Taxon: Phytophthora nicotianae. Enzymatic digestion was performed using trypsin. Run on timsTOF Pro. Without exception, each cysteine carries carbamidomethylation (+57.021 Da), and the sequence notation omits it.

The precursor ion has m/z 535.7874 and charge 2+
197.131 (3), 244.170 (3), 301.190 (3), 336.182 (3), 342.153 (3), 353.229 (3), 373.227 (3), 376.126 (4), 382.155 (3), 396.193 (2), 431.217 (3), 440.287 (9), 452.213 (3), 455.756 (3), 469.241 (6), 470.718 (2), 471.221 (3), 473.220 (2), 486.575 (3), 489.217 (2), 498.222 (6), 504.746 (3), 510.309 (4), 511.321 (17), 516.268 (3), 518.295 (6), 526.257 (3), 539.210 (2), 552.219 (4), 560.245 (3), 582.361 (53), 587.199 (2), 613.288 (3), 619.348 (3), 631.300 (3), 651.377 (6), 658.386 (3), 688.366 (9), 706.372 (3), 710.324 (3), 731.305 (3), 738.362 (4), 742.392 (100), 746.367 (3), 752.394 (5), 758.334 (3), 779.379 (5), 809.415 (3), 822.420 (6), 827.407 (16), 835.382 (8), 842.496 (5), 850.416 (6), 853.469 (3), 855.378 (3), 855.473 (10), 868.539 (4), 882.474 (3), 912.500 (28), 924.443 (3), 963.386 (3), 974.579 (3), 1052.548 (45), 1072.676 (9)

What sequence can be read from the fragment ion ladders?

The precursor sits at m/z 535.7874 with charge 2+, so the neutral mass is 1069.560 Da.

Reading from the C-terminal end, the y series starts at water plus a proton (19.018):
y2 244.170: +225.152 = tentatively K + P, order unknown
y4 440.287: +196.117 = tentatively P + V, order unknown
y5 511.321: +71.034 = A
y6 582.361: +71.040 = A
y7 742.392: +160.031 = C(+57.02)
y8 855.473: +113.081 = L/I
y9 912.500: +57.027 = G
The gap from the last y ion to the whole peptide (MH+) is 158.07, which corresponds to tentatively A + S, or G + T, order unknown

In the b series, reading runs from the N-terminus and begins at a proton (1.007):
b? 489.217: +488.210 = an unassigned stretch
b? 560.245: +71.028 = A
b? 827.407: +267.162 = an unassigned stretch
b? 924.443: +97.036 = P
MH+ - H2O - last b ion: 128.11 = K

The steps fix {158.07}GLCAA{196.117}PK, where a mass stands for residues that they leave open. Leu and Ile weigh the same, so both are written L.

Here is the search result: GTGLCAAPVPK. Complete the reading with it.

158.07 Da is GT, whose residues add up to 158.069.
196.117 Da is PV, whose residues add up to 196.121.
Total: 1069.559 Da calculated, 1069.560 Da from the precursor.

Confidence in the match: 0.99
Peaks accounted for: y2 = 244.170; y4 = 440.287; b5 = 489.217; y5 = 511.321; b6 = 560.245; y6 = 582.361; b7-H2O = 613.288; b8-H2O = 710.324; y7 = 742.392; b9 = 827.407; y8 = 855.473; y9 = 912.500; b10 = 924.443